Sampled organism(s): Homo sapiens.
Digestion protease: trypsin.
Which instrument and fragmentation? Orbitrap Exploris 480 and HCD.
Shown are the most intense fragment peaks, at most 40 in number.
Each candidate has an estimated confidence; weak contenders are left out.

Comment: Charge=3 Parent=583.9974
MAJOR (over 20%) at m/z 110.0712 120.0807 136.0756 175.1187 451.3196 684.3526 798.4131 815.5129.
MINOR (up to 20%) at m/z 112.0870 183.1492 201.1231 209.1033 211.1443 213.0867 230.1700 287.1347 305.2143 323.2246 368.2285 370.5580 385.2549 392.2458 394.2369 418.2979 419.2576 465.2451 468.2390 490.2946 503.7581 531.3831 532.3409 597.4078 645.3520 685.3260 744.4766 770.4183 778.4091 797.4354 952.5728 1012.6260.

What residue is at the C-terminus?
Arginine (R).

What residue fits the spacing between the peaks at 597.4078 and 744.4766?
Spacing 147.0688 -> phenylalanine (F), residue mass 147.0684.

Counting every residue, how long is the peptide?
A total of 12 residues.

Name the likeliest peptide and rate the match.
1. [TMTpro]-C[Carbamidomethyl]YGLHAFIVPIR - 99%

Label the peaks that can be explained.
{"imm. H": 110.0712, "imm. R-17": 112.0870, "imm. F": 120.0807, "imm. Y": 136.0756, "y1": 175.1187, "internal PI-28": 183.1492, "internal HA": 209.1033, "internal PI": 211.1443, "tag ion": 305.2143, "y3-17": 368.2285, "y3": 385.2549, "b1": 465.2451, "b5^2+": 468.2390, "b6^2+": 503.7581, "y5": 597.4078, "b3": 685.3260, "y6": 744.4766, "a4": 770.4183, "b4": 798.4131, "y7": 815.5129, "y8": 952.5728}

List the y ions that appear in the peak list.
y1, y3, y5, y6, y7 and y8.